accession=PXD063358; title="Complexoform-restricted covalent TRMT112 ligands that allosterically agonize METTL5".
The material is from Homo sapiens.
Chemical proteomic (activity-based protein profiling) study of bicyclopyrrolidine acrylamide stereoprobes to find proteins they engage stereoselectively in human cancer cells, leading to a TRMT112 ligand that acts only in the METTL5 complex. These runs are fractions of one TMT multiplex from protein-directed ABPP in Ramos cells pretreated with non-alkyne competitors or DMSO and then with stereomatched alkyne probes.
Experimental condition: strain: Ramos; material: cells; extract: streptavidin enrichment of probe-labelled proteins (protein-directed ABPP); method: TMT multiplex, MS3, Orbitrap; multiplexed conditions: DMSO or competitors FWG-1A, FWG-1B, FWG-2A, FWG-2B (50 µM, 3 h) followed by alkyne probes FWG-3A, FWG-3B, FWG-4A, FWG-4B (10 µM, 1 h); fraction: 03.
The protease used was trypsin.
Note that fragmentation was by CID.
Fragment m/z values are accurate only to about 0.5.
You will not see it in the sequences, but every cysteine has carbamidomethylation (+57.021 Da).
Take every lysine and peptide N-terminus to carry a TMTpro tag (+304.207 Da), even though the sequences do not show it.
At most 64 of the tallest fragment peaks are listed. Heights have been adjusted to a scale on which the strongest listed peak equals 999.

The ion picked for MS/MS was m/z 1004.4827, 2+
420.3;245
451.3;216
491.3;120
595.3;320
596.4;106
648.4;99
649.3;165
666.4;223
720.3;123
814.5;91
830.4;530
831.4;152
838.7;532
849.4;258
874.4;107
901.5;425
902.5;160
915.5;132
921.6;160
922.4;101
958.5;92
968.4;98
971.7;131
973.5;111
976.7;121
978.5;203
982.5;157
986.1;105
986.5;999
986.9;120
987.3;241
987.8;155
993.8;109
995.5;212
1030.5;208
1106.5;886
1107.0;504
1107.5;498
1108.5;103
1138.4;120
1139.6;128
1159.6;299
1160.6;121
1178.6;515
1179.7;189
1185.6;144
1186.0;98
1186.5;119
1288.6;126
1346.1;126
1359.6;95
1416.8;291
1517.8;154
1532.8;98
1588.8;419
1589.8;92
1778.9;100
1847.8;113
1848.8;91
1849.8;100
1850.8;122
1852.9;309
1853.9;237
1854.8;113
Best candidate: DATGAEEEAPWAATER
Match confidence: 99%
Next best: n/a
Modified residues: only the fixed ones; Formula: C79[13C]7H131N21[15N]2O32; Calculated mass: 2006.9506 Da; Error: +0.1 ppm; Backbone bonds with an ion: 10 of 15; Observed mass: 2006.951 Da
Interpreted peaks: {"b1": 420.3, "y8++": 451.3, "b2": 491.3, "b4": 649.3, "b5": 720.3, "y7": 830.4, "b6": 849.4, "y8": 901.5, "y8 isotope": 902.5, "b7": 978.5, "p-H2O++": 995.5, "y9": 1030.5, "y10": 1159.6, "b9": 1178.6, "b9 isotope": 1179.7, "y11": 1288.6, "y12": 1359.6, "y13": 1416.8, "y14": 1517.8, "b12": 1532.8, "y15": 1588.8, "y15 isotope": 1589.8}